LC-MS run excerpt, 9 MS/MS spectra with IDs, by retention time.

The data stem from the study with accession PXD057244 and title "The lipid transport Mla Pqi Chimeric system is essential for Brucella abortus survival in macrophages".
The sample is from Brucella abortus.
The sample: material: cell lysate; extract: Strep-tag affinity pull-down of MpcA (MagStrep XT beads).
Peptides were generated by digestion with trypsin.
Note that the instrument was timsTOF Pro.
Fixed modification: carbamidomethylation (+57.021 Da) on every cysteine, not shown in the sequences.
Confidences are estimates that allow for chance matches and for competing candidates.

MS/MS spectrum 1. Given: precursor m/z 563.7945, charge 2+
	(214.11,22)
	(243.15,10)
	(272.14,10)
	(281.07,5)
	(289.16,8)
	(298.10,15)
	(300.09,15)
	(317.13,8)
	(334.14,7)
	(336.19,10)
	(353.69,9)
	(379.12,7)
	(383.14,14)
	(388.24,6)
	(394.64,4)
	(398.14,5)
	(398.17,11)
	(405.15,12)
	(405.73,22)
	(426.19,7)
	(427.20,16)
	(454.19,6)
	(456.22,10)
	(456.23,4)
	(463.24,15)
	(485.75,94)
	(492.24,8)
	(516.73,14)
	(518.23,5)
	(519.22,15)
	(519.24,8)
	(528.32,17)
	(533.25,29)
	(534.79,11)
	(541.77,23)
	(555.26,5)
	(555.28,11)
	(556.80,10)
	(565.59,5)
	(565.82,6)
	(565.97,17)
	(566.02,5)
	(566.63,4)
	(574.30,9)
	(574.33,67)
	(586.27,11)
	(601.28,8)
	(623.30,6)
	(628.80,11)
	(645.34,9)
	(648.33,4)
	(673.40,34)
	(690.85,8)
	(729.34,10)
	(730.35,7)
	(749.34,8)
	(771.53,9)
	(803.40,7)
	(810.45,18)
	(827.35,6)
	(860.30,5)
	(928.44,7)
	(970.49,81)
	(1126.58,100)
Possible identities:
#1 GVCHVSVVNR (0.99)
Chemical formula: C46H79N17O14S
Calculated mass: 1125.5713 Da
Protein's organism: Brucella abortus
Peaks accounted for: y2-NH3 272.14, y2 289.16, b3 317.13, y3 388.24, y7 2+ 405.73, a4 426.19, b4 454.19, y8 2+ 485.75, p-NH3 2+ 555.28, y5 574.33, y6 673.40, y7 810.45, y8 970.49, p 1126.58

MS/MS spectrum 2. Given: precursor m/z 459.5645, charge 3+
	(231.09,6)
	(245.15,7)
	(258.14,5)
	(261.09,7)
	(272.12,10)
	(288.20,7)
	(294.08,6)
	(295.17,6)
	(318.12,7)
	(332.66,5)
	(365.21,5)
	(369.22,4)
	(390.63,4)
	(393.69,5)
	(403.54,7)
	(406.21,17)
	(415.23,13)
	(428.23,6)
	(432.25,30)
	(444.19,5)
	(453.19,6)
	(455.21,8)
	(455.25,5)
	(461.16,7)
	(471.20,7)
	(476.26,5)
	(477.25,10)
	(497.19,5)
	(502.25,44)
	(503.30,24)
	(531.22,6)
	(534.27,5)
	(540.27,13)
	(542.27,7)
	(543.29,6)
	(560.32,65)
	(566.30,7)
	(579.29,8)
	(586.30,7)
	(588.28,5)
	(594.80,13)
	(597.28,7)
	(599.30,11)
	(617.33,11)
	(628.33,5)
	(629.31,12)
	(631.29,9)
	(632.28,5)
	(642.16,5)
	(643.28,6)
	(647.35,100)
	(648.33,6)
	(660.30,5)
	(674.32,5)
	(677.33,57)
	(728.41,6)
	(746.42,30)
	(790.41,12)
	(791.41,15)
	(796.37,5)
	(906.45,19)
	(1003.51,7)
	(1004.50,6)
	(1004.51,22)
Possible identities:
#1 GMGKPCVSGAGSLR (0.99)
Chemical formula: C55H97N19O18S2
Calculated mass: 1375.6700 Da
Protein's organism: Brucella abortus
Peaks accounted for: y2 288.20, y4-NH3 415.23, y4 432.25, internal PCVS 444.19, y10 2+ 502.25, y5 503.30, y6-NH3 543.29, y6 560.32, y11 2+ 566.30, y12-NH3 2+ 586.30, y12 2+ 594.80, y7 647.35, y8-H2O 728.41, y8 746.42, y9 906.45, y10 1003.51

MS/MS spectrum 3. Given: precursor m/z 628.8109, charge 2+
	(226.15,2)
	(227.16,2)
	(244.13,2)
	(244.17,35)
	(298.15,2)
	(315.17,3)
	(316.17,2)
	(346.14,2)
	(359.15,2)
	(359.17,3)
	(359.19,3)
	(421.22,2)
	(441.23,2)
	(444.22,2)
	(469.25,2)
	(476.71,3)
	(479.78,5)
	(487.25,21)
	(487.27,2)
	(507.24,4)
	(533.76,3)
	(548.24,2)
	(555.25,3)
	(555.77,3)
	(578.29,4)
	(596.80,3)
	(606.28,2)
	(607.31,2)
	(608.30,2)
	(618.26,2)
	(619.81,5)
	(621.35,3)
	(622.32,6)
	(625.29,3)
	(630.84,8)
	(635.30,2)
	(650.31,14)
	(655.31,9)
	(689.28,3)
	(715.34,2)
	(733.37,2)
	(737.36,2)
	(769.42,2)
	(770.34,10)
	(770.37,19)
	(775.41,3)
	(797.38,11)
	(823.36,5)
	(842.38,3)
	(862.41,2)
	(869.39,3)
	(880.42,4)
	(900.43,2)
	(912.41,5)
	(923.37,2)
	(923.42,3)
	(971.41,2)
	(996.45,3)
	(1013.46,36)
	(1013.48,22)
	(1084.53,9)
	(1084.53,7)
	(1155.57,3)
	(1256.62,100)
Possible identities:
#1 TAADKYFTDPK (0.99)
Chemical formula: C57H85N13O19
Calculated mass: 1255.6085 Da
Protein's organism: Brucella abortus
Peaks accounted for: y2-H2O 226.15, b3 244.13, y2 244.17, internal ADK 315.17, b4 359.15, y3 359.19, y7-NH3 2+ 441.23, b5-H2O 469.25, b5 487.25, b9 2+ 507.24, y9-H2O 2+ 533.76, b10 2+ 555.77, y10 2+ 578.29, y5 607.31, p-H2O 2+ 619.81, a6 622.32, b6 650.31, y6 770.37, b7 797.38, b8-H2O 880.42, b9-NH3 996.45, b9 1013.46, y8 1013.48, y9 1084.53, y10 1155.57, p 1256.62

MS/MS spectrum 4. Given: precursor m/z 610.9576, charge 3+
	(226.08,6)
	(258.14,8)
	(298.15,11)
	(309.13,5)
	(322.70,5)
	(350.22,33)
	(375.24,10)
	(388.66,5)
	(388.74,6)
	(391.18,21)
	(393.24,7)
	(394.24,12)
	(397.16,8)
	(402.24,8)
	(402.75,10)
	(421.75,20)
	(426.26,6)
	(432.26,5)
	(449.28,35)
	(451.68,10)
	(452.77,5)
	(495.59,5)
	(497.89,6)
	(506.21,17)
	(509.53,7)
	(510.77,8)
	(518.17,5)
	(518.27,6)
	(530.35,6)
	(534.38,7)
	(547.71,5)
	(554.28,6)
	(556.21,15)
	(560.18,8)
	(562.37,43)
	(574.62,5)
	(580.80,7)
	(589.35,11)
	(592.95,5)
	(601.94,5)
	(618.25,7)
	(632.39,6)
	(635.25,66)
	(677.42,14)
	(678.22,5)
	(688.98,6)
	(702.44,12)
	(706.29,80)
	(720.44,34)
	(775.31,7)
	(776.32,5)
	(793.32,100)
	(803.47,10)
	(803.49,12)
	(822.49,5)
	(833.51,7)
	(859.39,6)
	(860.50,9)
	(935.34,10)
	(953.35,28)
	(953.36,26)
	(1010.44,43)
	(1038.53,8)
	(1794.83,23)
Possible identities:
#1 IVHVIGTTGCSAEDDEK (0.99)
Chemical formula: C75H123N21O30S
Calculated mass: 1829.8465 Da
Protein's organism: Brucella abortus
Peaks accounted for: y2-H2O 258.14, y5-H2O 2+ 309.13, b3 350.22, y3 391.18, y7 2+ 397.16, b8-H2O 2+ 402.24, b4 449.28, y4 506.21, b10-H2O 2+ 510.77, a5 534.38, b11-H2O 2+ 554.28, y10 2+ 556.21, b5 562.37, y5 635.25, b7-H2O 702.44, y6 706.29, b7 720.44, y7-H2O 775.31, y7 793.32, b8-H2O 803.47, y16 2+ 859.39, b9-H2O 860.50, y8-H2O 935.34, y8 953.35, b10 1038.53

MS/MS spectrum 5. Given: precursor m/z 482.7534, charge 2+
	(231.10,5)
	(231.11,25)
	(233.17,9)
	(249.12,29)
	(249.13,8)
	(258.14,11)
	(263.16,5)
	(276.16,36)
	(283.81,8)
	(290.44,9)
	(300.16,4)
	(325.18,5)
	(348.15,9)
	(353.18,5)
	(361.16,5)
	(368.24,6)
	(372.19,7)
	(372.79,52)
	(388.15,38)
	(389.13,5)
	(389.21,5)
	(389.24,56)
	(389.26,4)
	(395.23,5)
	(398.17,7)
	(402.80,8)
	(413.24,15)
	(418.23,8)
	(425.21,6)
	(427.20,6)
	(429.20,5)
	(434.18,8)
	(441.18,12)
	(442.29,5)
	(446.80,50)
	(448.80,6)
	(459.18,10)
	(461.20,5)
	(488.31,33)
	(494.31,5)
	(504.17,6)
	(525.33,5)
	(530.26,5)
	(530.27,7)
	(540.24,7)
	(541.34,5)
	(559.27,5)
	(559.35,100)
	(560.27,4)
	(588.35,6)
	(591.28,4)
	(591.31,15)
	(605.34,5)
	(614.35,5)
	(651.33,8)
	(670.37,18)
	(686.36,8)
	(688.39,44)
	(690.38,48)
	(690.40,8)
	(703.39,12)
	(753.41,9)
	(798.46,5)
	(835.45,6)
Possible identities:
#1 EFEAVIEK (0.99)
Chemical formula: C44H69N9O15
Calculated mass: 963.4913 Da
Protein's organism: Brucella abortus
Peaks accounted for: a2 249.12, y2-H2O 258.14, y2 276.16, internal EAV 300.16, internal FEA 348.15, b3-H2O 388.15, y3 389.24, internal EAVI 413.24, y7 2+ 418.23, b4-H2O 459.18, y4 488.31, y5-H2O 541.34, y5 559.35, y6-H2O 670.37, y6 688.39, y7 835.45

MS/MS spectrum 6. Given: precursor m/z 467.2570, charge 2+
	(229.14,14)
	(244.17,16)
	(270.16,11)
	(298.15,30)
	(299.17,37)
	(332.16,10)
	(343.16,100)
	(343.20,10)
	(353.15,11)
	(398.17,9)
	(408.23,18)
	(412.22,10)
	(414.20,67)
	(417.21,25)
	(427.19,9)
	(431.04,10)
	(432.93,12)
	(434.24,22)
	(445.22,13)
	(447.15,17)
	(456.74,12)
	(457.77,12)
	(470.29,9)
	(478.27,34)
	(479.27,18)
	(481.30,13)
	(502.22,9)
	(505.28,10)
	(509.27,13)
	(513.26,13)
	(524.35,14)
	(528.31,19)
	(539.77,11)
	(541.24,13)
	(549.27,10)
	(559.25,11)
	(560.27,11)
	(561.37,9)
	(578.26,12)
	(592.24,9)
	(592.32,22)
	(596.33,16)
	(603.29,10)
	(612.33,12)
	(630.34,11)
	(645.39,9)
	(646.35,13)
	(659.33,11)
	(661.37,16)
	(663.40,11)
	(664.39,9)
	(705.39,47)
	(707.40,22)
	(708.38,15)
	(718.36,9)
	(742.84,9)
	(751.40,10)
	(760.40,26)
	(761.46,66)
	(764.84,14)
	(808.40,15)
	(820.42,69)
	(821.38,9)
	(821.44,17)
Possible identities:
#1 LDLNAYPK (0.99)
Chemical formula: C43H68N10O13
Calculated mass: 932.4967 Da
Protein's organism: Brucella abortus
Peaks accounted for: y2 244.17, y4 478.27, b5-H2O 509.27, y5 592.32, y6 705.39, y7 820.42

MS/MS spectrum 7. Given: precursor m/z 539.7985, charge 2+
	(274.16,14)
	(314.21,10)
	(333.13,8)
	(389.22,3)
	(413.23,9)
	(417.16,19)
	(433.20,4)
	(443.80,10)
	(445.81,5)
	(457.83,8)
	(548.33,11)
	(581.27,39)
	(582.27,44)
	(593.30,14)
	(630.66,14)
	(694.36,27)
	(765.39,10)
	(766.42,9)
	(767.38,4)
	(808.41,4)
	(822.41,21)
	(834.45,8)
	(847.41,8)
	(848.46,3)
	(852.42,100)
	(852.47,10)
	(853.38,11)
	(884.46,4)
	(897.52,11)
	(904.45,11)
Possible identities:
#1 ILSALYGEGR (0.90)
Chemical formula: C48H79N13O15
Calculated mass: 1077.5819 Da
Protein's organism: Brucella abortus
Peaks accounted for: b3 314.21, y5 581.27, y7 765.39, y8 852.42

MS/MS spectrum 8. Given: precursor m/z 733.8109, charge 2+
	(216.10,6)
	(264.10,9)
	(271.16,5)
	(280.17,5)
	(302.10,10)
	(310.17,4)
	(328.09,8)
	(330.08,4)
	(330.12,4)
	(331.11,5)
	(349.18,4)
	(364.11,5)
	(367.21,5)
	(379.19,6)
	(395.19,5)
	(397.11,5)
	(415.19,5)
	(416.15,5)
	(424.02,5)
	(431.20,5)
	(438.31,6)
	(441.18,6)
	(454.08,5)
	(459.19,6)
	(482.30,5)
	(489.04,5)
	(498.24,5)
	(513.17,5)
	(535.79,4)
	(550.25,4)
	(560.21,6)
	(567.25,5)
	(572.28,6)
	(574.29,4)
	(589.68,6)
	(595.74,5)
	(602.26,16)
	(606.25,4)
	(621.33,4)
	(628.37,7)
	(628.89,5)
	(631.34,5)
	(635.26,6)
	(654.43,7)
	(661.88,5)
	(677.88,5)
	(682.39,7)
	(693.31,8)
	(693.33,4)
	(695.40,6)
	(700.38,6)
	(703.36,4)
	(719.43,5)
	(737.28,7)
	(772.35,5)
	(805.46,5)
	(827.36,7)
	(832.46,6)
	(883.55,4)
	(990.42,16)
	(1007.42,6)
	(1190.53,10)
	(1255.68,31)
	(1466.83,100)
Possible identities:
#1 EM(+15.99)SIYDAAMEYK (0.90)
Chemical formula: C63H95N13O23S2
Calculated mass: 1465.6105 Da
Protein's organism: Brucella abortus
Peaks accounted for: y2 310.17, b3 364.11, b4-H2O 459.19, b6-H2O 737.28, y7 827.36, y8 990.42, y10 1190.53

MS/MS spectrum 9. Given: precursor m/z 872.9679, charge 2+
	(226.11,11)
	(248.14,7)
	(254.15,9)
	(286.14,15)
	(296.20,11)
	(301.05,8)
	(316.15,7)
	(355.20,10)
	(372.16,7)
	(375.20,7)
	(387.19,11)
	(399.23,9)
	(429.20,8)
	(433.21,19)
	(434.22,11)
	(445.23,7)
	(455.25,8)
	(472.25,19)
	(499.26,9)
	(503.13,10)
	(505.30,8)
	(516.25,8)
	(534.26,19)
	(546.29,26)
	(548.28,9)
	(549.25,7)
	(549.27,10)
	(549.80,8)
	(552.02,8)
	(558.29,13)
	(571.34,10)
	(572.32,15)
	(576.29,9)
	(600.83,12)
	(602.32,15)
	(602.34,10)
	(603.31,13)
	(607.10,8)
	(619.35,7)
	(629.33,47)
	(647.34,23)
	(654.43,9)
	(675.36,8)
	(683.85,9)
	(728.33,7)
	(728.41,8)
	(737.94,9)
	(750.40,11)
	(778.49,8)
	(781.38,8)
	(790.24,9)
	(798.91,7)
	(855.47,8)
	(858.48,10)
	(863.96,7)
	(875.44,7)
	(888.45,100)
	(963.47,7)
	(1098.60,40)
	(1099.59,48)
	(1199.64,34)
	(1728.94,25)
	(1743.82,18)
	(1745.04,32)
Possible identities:
#1 VFIDATPLPGYVPAER (0.90)
Chemical formula: C82H125N19O23
Calculated mass: 1743.9196 Da
Protein's organism: Brucella abortus
Peaks accounted for: y3 375.20, y4 472.25, b5 546.29, y10 2+ 549.80, b6-H2O 629.33, b6 647.34, p-H2O 2+ 863.96, y8 888.45, y10 1098.60, y11 1199.64